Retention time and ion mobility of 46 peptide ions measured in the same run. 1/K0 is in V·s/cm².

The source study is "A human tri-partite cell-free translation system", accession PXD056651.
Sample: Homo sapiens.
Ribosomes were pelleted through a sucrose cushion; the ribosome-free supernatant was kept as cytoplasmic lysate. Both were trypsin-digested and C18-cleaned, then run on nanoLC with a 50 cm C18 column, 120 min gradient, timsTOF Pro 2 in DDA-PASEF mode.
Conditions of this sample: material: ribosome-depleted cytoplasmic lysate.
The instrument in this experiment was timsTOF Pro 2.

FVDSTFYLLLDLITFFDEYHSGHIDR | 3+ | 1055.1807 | 106.1 min | 1.154
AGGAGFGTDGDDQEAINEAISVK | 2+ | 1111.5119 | 70.6 min | 1.191
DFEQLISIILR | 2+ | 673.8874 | 106.3 min | 0.945
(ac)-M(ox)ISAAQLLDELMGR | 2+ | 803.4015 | 106.3 min | 1.092
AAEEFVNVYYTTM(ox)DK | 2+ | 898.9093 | 67.1 min | 1.131
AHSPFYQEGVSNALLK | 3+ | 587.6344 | 62.5 min | 0.763
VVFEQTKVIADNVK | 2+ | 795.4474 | 53.7 min | 1.085
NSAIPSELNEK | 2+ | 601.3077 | 37.3 min | 0.878
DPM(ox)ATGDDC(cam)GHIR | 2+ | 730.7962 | 14.8 min | 0.988
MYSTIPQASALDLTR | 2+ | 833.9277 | 77.1 min | 1.079
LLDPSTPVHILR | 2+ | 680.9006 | 68.0 min | 0.976
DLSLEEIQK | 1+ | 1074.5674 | 58.4 min | 1.227
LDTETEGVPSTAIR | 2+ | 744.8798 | 49.1 min | 0.983
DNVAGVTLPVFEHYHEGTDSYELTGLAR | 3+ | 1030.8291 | 90.9 min | 1.113
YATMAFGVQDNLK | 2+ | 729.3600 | 67.0 min | 1.016
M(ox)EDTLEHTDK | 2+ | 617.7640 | 10.7 min | 0.902
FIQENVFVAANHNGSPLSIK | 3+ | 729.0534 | 76.4 min | 1.024
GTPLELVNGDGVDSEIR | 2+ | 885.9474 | 76.9 min | 1.064
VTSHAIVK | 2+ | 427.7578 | 10.5 min | 0.779
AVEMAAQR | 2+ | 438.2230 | 15.6 min | 0.767
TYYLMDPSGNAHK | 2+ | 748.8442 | 43.5 min | 1.017
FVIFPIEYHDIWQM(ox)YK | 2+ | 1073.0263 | 103.9 min | 1.285
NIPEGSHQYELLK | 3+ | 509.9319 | 45.8 min | 0.851
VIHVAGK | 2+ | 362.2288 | 11.4 min | 0.712
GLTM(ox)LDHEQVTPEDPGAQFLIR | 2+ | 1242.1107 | 80.1 min | 1.243
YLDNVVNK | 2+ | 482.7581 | 33.1 min | 0.802
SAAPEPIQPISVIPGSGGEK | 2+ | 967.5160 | 77.2 min | 1.133
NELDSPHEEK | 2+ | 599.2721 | 11.3 min | 0.894
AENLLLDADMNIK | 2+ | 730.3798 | 80.2 min | 1.017
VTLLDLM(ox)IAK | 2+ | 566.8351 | 85.4 min | 0.896
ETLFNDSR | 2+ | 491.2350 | 33.5 min | 0.817
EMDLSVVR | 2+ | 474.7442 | 53.0 min | 0.815
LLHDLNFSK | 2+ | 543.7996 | 47.2 min | 0.879
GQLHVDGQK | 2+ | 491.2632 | 10.4 min | 0.809
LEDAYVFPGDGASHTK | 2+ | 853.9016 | 49.6 min | 1.058
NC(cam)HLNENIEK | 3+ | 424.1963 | 15.9 min | 0.710
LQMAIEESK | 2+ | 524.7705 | 39.6 min | 0.843
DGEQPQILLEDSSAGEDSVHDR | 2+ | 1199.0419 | 60.9 min | 1.230
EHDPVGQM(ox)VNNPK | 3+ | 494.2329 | 15.6 min | 0.801
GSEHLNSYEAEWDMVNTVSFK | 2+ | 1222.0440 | 82.7 min | 1.275
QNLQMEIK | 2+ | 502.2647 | 39.3 min | 0.851
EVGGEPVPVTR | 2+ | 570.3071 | 36.2 min | 0.855
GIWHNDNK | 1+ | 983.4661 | 14.0 min | 1.145
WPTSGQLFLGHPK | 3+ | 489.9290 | 65.9 min | 0.775
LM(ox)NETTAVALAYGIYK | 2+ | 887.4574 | 80.6 min | 1.110
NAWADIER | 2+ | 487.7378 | 43.8 min | 0.851